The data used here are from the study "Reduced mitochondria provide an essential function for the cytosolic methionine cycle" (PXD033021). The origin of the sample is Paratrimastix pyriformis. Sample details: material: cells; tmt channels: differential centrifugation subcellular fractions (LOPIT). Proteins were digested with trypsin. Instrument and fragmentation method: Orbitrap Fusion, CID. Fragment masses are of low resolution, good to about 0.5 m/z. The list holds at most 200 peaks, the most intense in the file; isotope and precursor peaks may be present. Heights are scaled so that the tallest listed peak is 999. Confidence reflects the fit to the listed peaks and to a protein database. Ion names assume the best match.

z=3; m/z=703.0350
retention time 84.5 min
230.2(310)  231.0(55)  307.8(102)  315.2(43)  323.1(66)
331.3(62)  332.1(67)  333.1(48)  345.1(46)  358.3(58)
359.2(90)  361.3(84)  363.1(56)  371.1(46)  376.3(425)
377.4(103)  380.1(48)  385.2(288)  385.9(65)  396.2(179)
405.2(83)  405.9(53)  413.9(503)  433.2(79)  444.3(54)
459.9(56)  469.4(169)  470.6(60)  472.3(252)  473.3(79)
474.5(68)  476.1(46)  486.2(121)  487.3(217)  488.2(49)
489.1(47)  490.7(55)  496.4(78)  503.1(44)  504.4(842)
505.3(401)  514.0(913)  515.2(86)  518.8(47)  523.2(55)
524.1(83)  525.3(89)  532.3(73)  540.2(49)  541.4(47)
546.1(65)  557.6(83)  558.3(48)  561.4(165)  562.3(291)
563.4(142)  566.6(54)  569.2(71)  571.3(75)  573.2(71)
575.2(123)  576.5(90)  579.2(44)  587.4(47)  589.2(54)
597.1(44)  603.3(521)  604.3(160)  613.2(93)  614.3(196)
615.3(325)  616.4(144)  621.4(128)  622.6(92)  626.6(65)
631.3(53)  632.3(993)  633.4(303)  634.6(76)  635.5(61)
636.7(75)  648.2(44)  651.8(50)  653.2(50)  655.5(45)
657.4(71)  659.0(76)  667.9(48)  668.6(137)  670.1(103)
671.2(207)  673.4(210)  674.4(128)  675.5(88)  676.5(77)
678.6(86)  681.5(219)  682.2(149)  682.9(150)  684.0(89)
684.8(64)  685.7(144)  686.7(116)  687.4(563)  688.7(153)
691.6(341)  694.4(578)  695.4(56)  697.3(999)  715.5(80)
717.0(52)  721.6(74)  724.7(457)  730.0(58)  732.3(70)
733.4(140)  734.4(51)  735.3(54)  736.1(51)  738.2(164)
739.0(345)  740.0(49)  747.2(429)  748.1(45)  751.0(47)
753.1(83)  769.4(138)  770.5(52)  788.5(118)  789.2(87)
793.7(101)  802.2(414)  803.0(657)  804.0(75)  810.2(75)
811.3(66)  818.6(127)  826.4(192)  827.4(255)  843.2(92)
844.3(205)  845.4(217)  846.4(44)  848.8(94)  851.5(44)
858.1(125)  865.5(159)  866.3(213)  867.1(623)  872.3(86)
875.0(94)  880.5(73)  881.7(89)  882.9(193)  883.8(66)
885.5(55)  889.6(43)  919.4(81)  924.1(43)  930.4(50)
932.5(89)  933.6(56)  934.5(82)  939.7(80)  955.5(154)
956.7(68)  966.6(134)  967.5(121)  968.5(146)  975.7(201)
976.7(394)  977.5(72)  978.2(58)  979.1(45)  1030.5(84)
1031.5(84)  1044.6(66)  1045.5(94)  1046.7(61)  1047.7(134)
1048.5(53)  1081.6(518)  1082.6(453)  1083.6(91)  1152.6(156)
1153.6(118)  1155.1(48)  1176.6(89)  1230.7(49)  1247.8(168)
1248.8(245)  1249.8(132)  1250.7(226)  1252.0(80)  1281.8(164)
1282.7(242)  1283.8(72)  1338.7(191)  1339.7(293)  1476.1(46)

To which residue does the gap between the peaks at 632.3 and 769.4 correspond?
The distance between the peaks is 137.1, which fits the residue mass of histidine (H), 137.1.

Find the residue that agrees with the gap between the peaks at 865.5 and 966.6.
The match is threonine (T): gap 101.1, residue mass 101.0.

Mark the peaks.
376.3 y1 +K(tmt), 504.4 y2 +Q, 632.3 y3 +Q, 769.4 y4 +H, 826.4 y5 +G, 413.9 y5(2+), 955.5 y6 +E, 514.0 y7(2+) +A, 571.3 y8(2+) +D, 753.1 y11(2+) +VYT, 818.6 y12(2+) +M, 882.9 y13(2+) +E, 472.3 b2 +(tmt)-LE, 603.3 b3 +M, 865.5 b5 +VY, 966.6 b6 +T, 1081.6 b7 +D, 1152.6 b8 +A, 1338.7 b10 +EG, 670.1 b10(2+), 802.2 b12(2+) +HQ, 358.3 y1-H2O, 487.3 y2-NH3, 444.3 a2, 697.3 precursor-H2O(3+), 377.4 y1 iso1, 473.3 b2 iso1, 488.2 y2-NH3 iso1, 604.3 b3 iso1, 633.4 y3 iso1, 770.5 y4 iso1, 956.7 y6 iso1, 1153.6 b8 iso1

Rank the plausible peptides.
(tmt)-LEMVYTDAEGHQQK(tmt)
P(correct): 0.99

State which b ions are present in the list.
b2, b3, b5, b6, b7, b8, b10 and b12.

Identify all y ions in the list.
y1, y2, y3, y4, y5, y6, y7, y8, y11, y12 and y13.

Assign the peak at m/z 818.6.
m/z 818.6 corresponds to y12(2+), i.e. the last 12 residues (MVYTDAEGHQQK), charge 2+.